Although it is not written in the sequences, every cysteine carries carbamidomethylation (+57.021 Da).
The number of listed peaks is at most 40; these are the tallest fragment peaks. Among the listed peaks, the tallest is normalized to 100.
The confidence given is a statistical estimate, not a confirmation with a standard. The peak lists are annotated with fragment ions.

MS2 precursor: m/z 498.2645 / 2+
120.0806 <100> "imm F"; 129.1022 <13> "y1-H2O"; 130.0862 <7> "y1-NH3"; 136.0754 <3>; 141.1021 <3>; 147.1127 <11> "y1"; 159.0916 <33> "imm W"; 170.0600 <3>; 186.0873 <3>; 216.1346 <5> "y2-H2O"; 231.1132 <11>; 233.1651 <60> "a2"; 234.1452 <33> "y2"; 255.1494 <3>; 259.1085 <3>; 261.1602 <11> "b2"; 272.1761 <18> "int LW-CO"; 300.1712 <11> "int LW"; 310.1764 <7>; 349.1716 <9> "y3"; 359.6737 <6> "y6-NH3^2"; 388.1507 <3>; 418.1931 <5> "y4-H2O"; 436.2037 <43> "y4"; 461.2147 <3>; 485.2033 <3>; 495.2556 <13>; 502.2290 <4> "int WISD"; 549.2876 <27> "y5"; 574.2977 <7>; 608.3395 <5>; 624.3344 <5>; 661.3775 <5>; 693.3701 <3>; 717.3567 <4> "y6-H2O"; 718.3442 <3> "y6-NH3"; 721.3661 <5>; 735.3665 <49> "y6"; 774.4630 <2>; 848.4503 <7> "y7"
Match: FLWISDSK
Probability: 99%
Next best: none found
Molecular formula: C48H70N10O13 | Precursor mass error: +2.1 ppm | Backbone bonds with an ion: 7 of 7 | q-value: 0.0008 | Observed mass: 994.514 Da | Residues whose order the peaks leave open: none

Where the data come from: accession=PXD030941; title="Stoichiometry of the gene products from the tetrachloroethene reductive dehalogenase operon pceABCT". Taxon: Dehalobacter restrictus. Cell-free extracts and soluble and membrane fractions from cultures grown on H2 with tetrachloroethene were analysed by discovery shotgun proteomics. These runs guided peptide selection for a targeted, heavy-peptide quantification. Protein digestion was performed with trypsin. Fragmentation was carried out by HCD, with Orbitrap Exploris 480 as the instrument.